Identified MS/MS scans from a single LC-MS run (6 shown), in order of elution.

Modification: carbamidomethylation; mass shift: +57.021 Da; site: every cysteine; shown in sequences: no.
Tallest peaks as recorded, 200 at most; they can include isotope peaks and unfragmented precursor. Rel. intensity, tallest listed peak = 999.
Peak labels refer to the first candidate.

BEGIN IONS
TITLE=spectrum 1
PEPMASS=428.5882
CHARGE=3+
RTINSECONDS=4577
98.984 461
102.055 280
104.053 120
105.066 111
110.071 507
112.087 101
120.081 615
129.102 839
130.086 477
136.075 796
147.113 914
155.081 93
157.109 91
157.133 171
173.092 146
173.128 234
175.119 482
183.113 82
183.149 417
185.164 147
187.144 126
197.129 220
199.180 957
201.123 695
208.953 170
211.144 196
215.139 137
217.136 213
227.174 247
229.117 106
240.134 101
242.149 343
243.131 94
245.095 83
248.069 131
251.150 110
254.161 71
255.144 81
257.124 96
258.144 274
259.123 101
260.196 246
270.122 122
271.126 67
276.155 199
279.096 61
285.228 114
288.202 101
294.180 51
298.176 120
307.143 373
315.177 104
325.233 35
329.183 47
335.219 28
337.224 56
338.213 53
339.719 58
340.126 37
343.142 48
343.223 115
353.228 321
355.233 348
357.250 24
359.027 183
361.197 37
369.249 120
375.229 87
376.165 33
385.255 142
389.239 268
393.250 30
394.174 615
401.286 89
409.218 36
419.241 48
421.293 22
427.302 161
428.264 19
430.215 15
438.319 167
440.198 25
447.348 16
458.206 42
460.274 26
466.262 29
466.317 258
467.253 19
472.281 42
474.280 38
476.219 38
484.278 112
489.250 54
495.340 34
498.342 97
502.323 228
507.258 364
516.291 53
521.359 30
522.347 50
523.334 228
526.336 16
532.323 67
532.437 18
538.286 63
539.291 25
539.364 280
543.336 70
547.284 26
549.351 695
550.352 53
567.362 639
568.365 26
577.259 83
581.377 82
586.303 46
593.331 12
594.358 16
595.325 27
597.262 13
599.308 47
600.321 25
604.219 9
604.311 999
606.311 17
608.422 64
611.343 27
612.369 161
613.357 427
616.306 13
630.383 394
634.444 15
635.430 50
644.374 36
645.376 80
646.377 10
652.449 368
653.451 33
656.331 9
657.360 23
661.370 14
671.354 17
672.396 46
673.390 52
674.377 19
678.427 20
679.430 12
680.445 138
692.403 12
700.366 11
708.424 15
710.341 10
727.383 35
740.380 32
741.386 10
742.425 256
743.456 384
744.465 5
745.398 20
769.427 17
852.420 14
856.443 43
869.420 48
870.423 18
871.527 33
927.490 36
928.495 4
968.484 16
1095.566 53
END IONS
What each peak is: 147.113 is y1 +K, 307.143 is y2 +C, 394.174 is y3 +S, 507.258 is y4 +L, 604.311 is y5 +P, 466.262 is y8^2 +ITL, 254.161 is b2 +RP, 353.228 is b3 +V, 466.317 is b4 +I, 567.362 is b5 +T, 680.445 is b6 +L, 129.102 is y1-H2O, 130.086 is y1-NH3, 376.165 is y3-H2O, 489.250 is y4-H2O, 586.303 is y5-H2O, 700.366 is y6-NH3, 335.219 is b3-H2O, 549.351 is b5-H2O, 325.233 is a3, 438.319 is a4, 539.364 is a5, 652.449 is a6, 298.176 is int. PLS, 458.206 is int. PLSC, 112.087 is R-NH3 immonium, 550.352 is b5-H2O iso1, 568.365 is b5 iso1, 653.451 is a6 iso1
Plausible peptides:
1. RPVITLPLSCK, 0.99
Calculated monoisotopic mass: 1282.7431 Da
Protein's organism: Schistosoma mansoni
Measured neutral mass: 1282.743 Da
Residues the ladder does not order: R1-P2
Another precursor seems to contribute: LLQLLEK (2+, m/z 428.78): 227.174 is b2, 276.155 is y2, 355.233 is b3, 389.239 is y3, 502.323 is y4, 630.383 is y5

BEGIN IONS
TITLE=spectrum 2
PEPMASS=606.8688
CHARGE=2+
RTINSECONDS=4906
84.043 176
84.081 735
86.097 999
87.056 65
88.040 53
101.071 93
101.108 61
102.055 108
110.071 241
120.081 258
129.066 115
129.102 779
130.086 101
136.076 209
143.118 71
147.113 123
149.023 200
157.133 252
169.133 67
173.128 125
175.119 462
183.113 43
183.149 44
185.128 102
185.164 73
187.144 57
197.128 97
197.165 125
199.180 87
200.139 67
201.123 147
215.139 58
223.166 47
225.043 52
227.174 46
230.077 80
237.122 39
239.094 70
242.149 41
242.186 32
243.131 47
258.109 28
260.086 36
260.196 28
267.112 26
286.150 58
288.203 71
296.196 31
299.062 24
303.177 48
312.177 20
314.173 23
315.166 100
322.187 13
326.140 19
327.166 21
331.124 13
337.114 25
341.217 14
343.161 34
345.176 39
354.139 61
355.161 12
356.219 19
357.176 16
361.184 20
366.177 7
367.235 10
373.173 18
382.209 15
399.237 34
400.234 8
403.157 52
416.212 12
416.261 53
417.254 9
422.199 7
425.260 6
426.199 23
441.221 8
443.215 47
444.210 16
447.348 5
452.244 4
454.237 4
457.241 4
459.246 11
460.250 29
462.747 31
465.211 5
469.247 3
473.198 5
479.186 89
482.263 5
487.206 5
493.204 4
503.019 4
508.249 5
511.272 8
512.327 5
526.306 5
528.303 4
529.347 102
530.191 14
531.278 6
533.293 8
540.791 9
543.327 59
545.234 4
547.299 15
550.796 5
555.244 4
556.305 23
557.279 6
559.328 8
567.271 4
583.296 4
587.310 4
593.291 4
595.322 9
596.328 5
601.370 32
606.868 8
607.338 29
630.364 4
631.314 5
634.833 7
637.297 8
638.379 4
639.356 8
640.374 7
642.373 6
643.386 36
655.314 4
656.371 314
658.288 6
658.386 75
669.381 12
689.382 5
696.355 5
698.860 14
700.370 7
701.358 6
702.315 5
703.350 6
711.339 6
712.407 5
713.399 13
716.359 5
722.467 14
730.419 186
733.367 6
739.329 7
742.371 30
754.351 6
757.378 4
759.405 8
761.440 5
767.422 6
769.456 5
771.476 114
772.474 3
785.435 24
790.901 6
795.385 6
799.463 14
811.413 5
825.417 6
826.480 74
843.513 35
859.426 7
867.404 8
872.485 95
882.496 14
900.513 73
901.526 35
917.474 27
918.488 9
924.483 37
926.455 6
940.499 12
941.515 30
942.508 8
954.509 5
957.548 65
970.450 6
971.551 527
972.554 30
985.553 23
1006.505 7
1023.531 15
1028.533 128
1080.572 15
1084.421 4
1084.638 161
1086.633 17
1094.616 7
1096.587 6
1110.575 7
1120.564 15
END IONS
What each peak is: 175.119 is y1 +R, 303.177 is y2 +Q, 416.261 is y3 +L, 529.347 is y4 +L, 658.386 is y5 +E, 771.476 is y6 +L, 900.513 is y7 +E, 971.551 is y8 +A, 1084.638 is y9 +I, 242.186 is b2 +KI, 399.237 is b7^2, 286.150 is y2-NH3, 640.374 is y5-H2O, 882.496 is y7-H2O, 296.196 is b3-NH3, 101.108 is a1, 606.868 is precursor^2, 314.173 is int. IAE, 356.219 is int. LEL, 443.215 is int. AELE, 84.043 is E-H2O immonium, 84.081 is K-NH3 immonium, 86.097 is L/I immonium, 101.071 is Q immonium, 102.055 is E immonium, 772.474 is y6 iso1, 972.554 is y8 iso1
Plausible peptides:
1. KIAELELLQR, 0.99
Calculated monoisotopic mass: 1211.7238 Da
Protein's organism: Schistosoma mansoni
Measured neutral mass: 1211.723 Da
Residues the ladder does not order: none

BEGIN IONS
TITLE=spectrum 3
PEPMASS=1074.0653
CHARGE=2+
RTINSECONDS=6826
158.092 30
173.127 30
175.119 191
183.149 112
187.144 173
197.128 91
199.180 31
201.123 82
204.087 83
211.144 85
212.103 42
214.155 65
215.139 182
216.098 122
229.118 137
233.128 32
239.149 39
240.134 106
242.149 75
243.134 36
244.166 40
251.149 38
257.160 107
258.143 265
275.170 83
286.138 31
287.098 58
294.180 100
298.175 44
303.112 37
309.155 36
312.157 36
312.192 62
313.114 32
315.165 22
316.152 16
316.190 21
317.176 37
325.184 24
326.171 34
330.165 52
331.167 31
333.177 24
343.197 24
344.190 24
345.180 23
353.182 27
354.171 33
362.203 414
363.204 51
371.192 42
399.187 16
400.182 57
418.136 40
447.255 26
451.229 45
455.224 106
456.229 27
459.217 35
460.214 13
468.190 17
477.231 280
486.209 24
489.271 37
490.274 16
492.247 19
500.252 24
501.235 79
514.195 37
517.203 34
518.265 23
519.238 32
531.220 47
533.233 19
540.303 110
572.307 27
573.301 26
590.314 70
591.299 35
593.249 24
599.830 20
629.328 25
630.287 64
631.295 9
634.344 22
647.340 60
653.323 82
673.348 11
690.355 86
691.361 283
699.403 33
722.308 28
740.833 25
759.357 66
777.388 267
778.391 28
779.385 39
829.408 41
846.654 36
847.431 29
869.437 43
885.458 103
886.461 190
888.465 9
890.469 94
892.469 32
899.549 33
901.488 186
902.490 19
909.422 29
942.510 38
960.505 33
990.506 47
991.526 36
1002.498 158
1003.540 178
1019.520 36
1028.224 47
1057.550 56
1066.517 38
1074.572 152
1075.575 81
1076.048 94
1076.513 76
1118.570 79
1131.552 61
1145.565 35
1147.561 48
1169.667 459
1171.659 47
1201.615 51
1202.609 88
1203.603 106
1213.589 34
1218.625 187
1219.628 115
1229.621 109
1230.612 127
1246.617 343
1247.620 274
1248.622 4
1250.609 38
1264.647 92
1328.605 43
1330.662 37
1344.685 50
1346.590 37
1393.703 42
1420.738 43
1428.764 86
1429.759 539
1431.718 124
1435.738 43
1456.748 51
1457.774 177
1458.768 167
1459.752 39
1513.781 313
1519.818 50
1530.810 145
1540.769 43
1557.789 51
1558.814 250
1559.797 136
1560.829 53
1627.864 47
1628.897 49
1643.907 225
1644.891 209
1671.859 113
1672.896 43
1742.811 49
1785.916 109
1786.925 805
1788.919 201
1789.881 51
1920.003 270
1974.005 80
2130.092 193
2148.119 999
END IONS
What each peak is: 275.170 is y2 +QK, 362.203 is y3 +S, 477.231 is y4 +D, 590.314 is y5 +L, 691.361 is y6 +T, 901.488 is y8 +PI, 229.118 is b2 +LD, 286.138 is b3 +G, 400.182 is b4 +N, 531.220 is b5 +M, 630.287 is b6 +V, 885.458 is b8 +VR, 1145.565 is b10 +PY, 573.301 is b10^2, 1246.617 is b11 +T, 1456.748 is b13 +PI, 1557.789 is b14 +T, 1785.916 is b16 +LD, 257.160 is y2-H2O, 344.190 is y3-H2O, 345.180 is y3-NH3, 459.217 is y4-H2O, 572.307 is y5-H2O, 673.348 is y6-H2O, 514.195 is b5-NH3, 1540.769 is b14-NH3, 201.123 is a2, 258.143 is a3, 1218.625 is a11, 1428.764 is a13, 287.098 is int. DGN, 294.180 is int. TPI-H2O, 303.112 is int. GNM, 312.157 is int. TLD-H2O, 312.192 is int. TPI, 330.165 is int. TLD, 418.136 is int. DGNM, 540.303 is int. PITLD, 363.204 is y3 iso1, 631.295 is b6 iso1, 902.490 is y8 iso1, 1219.628 is a11 iso1, 1247.620 is b11 iso1, 1248.622 is b11 iso2
Plausible peptides:
1. LDGNMVVRPYTPITLDSQK, 0.99
Calculated monoisotopic mass: 2146.1092 Da
Protein's organism: Schistosoma mansoni
Measured neutral mass: 2146.116 Da
Residues the ladder does not order: L1-D2, V7-R8, P9-Y10, P12-I13, Q18-K19

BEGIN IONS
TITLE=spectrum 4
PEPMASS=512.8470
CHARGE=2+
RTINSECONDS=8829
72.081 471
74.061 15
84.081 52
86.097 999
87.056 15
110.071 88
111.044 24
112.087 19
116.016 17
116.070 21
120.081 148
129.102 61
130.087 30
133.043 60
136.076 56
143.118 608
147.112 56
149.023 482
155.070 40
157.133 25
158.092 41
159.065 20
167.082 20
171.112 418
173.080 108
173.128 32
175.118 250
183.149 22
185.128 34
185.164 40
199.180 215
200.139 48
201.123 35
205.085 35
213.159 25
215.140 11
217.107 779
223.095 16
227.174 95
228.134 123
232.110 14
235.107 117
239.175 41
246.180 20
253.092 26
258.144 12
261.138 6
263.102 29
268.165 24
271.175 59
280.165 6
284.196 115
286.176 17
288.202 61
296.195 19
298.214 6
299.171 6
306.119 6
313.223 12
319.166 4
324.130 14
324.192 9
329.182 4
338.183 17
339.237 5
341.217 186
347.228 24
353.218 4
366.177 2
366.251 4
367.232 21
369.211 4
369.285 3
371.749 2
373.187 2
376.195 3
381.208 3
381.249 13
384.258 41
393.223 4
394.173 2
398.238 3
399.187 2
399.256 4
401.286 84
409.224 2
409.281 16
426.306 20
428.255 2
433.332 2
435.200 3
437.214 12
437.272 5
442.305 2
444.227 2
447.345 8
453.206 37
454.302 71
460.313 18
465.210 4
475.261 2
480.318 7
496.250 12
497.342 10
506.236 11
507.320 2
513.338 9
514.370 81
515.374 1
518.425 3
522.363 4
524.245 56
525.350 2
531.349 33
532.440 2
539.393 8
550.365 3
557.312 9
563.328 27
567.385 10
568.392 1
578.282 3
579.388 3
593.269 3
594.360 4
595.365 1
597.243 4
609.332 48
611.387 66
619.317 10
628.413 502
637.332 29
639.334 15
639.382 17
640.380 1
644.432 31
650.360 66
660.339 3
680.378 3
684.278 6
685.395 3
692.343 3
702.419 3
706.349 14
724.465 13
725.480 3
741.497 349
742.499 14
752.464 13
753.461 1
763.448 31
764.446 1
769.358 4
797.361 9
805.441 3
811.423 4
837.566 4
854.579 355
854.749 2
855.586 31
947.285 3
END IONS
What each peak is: 175.118 is y1 +R, 288.202 is y2 +L, 401.286 is y3 +L, 628.413 is y5 +NL, 741.497 is y6 +I, 854.579 is y7 +L, 171.112 is b2 +AV, 284.196 is b3 +L, 158.092 is y1-NH3, 271.175 is y2-NH3, 384.258 is y3-NH3, 497.342 is y4-NH3, 611.387 is y5-NH3, 724.465 is y6-NH3, 143.118 is a2, 185.164 is int. VL-CO, 199.180 is int. LI-CO, 200.139 is int. IN-CO, 213.159 is int. VL, 227.174 is int. LI, 228.134 is int. IN, 341.217 is int. LIN, 454.302 is int. LINL, 72.081 is V immonium, 86.097 is L/I immonium, 87.056 is N immonium, 112.087 is R-NH3 immonium, 742.499 is y6 iso1, 855.586 is y7 iso1
Plausible peptides:
1. AVLINLLLR, 0.99
Calculated monoisotopic mass: 1023.6805 Da
Protein's organism: Schistosoma mansoni
Measured neutral mass: 1023.679 Da
Residues the ladder does not order: A1-V2, N5-L6

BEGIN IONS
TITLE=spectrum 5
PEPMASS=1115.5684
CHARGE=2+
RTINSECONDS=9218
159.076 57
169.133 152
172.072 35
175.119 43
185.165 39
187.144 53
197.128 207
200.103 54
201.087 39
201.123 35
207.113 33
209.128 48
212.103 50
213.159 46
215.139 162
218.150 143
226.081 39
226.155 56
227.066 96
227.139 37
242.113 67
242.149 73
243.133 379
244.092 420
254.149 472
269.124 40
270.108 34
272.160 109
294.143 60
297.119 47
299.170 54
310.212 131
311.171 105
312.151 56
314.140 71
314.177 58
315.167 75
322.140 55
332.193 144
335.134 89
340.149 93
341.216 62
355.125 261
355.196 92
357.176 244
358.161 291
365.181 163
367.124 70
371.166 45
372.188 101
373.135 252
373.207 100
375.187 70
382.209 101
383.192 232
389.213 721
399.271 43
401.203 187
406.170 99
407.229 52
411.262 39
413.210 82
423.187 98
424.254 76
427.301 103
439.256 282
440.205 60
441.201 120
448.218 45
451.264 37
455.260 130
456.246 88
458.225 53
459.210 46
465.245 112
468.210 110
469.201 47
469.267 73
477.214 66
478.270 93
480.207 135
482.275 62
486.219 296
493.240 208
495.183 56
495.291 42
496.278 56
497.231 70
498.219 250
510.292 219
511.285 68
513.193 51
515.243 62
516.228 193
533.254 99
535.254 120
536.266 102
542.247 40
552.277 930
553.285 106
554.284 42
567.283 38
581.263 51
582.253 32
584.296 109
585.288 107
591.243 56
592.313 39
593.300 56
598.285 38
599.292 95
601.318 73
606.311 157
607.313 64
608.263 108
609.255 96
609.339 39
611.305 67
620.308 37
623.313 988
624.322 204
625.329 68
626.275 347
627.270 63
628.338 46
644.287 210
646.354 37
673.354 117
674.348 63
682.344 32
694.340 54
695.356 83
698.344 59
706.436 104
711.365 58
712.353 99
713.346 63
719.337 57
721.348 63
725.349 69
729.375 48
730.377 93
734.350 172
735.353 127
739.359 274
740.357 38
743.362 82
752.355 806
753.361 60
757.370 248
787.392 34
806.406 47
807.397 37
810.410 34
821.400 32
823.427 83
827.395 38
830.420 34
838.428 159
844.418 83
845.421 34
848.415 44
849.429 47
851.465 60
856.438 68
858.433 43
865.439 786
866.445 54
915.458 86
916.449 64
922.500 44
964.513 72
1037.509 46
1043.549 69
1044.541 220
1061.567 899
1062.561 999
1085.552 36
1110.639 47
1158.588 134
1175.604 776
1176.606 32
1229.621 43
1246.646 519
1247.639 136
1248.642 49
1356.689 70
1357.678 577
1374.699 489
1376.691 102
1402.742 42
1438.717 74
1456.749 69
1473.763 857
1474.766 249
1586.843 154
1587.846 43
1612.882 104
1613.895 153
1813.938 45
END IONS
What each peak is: 218.150 is y2 +AK, 332.193 is y3 +N, 389.213 is y4 +G, 552.277 is y5 +Y, 623.313 is y6 +A, 752.355 is y7 +E, 865.439 is y8 +L, 964.513 is y9 +V, 1061.567 is y10 +P, 1175.604 is y11 +N, 1246.646 is y12 +A, 1374.699 is y13 +Q, 1473.763 is y14 +V, 1586.843 is y15 +I, 159.076 is b2 +GT, 272.160 is b3 +L, 401.203 is b4 +E, 516.228 is b5 +D, 644.287 is b6 +Q, 757.370 is b7 +I, 856.438 is b8 +V, 201.123 is y2-NH3, 315.167 is y3-NH3, 372.188 is y4-NH3, 535.254 is y5-NH3, 734.350 is y7-H2O, 848.415 is y8-NH3, 1043.549 is y10-H2O, 1044.541 is y10-NH3, 1229.621 is y12-NH3, 1356.689 is y13-H2O, 1357.678 is y13-NH3, 1456.749 is y14-NH3, 254.149 is b3-H2O, 383.192 is b4-H2O, 498.219 is b5-H2O, 626.275 is b6-H2O, 739.359 is b7-H2O, 838.428 is b8-H2O, 373.207 is a4, 729.375 is a7, 169.133 is int. PV-CO, 172.072 is int. GN, 185.165 is int. IV-CO, 187.144 is int. TL-CO, 197.128 is int. PV, 200.103 is int. QA, 201.087 is int. EA, 212.103 is int. NP, 213.159 is int. IV, 215.139 is int. TL, 242.149 is int. QI, 243.133 is int. LE, 244.092 is int. DQ, 299.170 is int. VQA, 310.212 is int. PVL, 311.171 is int. NPV, 335.134 is int. YGN, 340.149 is int. LED-H2O, 341.216 is int. QIV, 355.125 is int. EDQ-H2O, 357.176 is int. DQI, 358.161 is int. LED, 373.135 is int. EDQ, 382.209 is int. ANPV, 406.170 is int. AYGN, 413.210 is int. VQAN, 424.254 is int. NPVL, 439.256 is int. PVLE, 456.246 is int. DQIV, 459.210 is int. TLED, 486.219 is int. LEDQ, 510.292 is int. PVLEA, 673.354 is int. PVLEAY, 553.285 is y5 iso1, 554.284 is y5 iso2, 624.322 is y6 iso1, 625.329 is y6 iso2, 735.353 is y7-H2O iso1, 740.357 is b7-H2O iso1, 753.361 is y7 iso1, 866.445 is y8 iso1, 1176.606 is y11 iso1, 1247.639 is y12 iso1, 1248.642 is y12 iso2, 1474.766 is y14 iso1, 1587.846 is y15 iso1
Plausible peptides:
1. GTLEDQIVQANPVLEAYGNAK, 0.99
Calculated monoisotopic mass: 2229.1277 Da
Measured neutral mass: 2229.122 Da
Residues the ladder does not order: G1-T2, A20-K21

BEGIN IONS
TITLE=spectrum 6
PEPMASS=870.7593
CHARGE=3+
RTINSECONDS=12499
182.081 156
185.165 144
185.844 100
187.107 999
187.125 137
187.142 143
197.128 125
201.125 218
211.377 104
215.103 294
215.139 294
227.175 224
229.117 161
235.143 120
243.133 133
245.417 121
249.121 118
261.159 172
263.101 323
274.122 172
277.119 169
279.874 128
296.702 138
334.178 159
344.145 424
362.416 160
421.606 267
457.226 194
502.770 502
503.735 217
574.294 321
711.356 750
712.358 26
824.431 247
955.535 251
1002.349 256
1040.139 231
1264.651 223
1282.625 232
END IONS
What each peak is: 574.294 is y6, 711.356 is y7 +H, 824.431 is y8 +I, 215.103 is b2 +DV, 344.145 is b3 +E, 457.226 is b4 +L, 187.107 is a2, 712.358 is y7 iso1
Plausible peptides:
1. DVELFDIFSETEFTLIHGSPSAR, 0.90
Calculated monoisotopic mass: 2609.2649 Da
Protein's organism: Schistosoma mansoni
Measured neutral mass: 2609.256 Da
Residues the ladder does not order: D1-V2, F5-L15, G18-R23

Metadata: The biological material was derived from Schistosoma mansoni. Experimental condition: material: male posterior third (back end); time: adult, 45 days after mouse infection; sex: male. The protease used was trypsin.